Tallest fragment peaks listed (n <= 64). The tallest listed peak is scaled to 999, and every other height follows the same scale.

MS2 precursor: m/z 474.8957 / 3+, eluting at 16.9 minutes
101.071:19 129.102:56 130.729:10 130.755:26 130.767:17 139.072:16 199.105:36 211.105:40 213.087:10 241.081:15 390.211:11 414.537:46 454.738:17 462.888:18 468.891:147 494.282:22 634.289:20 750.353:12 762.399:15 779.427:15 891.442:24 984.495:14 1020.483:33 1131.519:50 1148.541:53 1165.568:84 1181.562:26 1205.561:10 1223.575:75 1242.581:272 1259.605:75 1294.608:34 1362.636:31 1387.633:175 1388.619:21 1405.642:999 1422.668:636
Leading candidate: QEQEERERRY
How sure: 0.99
Modified residues: none
Formula: C57H91N21O22
Monoisotopic mass: 1421.6648 Da
Share of listed intensity explained: 37%
Protein: Drebrin (DBN1, Q16643)
Protein positions: 216-225
Organism: Homo sapiens
Identified fragments:
y3	494.282
y5	779.427
y6++	454.738
y8	1165.568
y9	1294.608
y5-NH3	762.399
y6-NH3	891.442
y7-NH3	1020.483
y8-NH3	1148.541
b2-NH3	241.081
b9-H2O	1223.575
a1	101.071
parent-H2O+++	468.891
parent	1422.668

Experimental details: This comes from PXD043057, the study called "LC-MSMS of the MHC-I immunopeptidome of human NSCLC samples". Organism: Homo sapiens. Sample details: material: lung tumor tissue; clinical group: non-small cell lung carcinoma; extract: MHC class I immunoprecipitation (W6/32), eluted peptides. The peptides under study were measured in the absence of a protease digestion step. What were the spectra measured on? orbitrap.